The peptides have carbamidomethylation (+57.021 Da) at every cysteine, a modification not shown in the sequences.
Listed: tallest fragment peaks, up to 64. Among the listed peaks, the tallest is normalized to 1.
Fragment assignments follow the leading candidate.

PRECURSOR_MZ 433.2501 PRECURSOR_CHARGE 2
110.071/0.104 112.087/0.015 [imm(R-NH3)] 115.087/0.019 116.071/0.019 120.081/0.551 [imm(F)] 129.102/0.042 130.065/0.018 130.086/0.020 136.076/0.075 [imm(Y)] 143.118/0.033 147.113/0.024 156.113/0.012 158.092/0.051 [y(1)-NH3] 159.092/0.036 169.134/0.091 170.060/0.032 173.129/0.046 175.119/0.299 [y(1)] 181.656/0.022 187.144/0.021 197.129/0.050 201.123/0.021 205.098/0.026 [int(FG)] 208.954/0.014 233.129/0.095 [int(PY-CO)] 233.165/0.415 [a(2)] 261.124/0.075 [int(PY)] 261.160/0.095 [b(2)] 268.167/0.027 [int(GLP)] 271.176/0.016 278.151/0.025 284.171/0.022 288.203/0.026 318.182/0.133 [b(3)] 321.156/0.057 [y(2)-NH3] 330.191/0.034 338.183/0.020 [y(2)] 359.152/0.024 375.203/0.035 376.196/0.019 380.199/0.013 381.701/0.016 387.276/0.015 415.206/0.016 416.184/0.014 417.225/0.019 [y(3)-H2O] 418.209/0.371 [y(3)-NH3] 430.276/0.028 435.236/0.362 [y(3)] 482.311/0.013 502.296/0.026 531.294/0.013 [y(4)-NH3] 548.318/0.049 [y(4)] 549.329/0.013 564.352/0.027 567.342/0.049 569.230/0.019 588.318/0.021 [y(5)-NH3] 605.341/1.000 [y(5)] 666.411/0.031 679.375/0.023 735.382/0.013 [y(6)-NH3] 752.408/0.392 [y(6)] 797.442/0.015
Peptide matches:
* LFGLPYR (prob. 0.99)
Modified residues: none
Cleavages seen: 6 of 6
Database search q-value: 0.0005
Residues the ladder does not order: none

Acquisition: The specimen is from Mycobacterium tuberculosis H37Rv. The proteins had been digested by trypsin. Instrument of acquisition: Orbitrap Eclipse.